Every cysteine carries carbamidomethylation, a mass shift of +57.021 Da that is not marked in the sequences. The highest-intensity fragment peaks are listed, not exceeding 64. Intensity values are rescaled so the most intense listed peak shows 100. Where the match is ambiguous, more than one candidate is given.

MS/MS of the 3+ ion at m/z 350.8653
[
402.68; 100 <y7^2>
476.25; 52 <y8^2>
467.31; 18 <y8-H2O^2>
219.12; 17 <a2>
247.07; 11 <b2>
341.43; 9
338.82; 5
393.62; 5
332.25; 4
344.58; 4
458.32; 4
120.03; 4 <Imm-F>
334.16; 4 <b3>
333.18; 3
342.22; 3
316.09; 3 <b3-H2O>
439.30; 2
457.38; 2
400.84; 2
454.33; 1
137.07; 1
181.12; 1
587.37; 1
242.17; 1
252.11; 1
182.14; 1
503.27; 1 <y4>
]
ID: VFSTLHPNK(+8)
Posterior probability: 98%
PTMs: a heavy SILAC label on K9
Formula: C42[13C]6H75N11[15N]2O13
Theoretical neutral mass: 1049.5749 Da
Share of listed intensity explained: 80%
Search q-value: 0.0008
Organism: Staphylococcus aureus
Residues whose order the peaks leave open: T4-L5, H6-K9

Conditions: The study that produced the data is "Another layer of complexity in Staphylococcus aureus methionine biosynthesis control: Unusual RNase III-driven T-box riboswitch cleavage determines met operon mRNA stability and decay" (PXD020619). Sample species: Staphylococcus aureus subsp. aureus str. Newman. The enzyme used for digestion was trypsin. MS2 resolution: low (0.5 m/z tolerance).